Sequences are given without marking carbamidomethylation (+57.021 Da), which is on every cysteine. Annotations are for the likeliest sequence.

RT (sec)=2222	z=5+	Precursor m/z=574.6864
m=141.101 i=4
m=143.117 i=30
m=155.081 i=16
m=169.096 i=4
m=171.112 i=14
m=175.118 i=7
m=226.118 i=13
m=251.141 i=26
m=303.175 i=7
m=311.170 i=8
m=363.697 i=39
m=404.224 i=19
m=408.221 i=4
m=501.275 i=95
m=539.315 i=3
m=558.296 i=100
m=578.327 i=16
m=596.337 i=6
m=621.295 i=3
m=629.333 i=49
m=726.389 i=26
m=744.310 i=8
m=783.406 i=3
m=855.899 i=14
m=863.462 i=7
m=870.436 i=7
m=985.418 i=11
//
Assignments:
- 175.118: y_1 +R
- 303.175: y_3 +GA
- 404.224: y_4 +T
- 501.275: y_5 +P
- 251.141: y_5++
- 558.296: y_6 +G
- 629.333: y_7 +A
- 726.389: y_8 +P
- 363.697: y_8++
- 783.406: y_9 +G
- 870.436: y_10 +S
- 855.899: y_19++
- 171.112: b_2 +GL
- 539.315: b_6
- 596.337: b_7 +G
- 863.462: b_10 +PP(+15.99)G
- 311.170: b_4-H2O
- 408.221: b_5-H2O
- 578.327: b_7-H2O
- 143.117: a_2
- 141.101: int. PA-CO
- 155.081: int. GP
- 169.096: int. PA
- 226.118: int. GPA
ID: GLTGPIGPP(+15.99)GPAGAP(+15.99)GDKGESGPSGPAGPTGAR
P(correct): 35%
Measured neutral mass: 2868.396 Da

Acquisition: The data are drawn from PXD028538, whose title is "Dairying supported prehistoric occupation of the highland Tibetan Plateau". Sample details: extract: SP3 protein extraction, tryptic peptides. Proteins were digested with trypsin. Acquired on Q Exactive.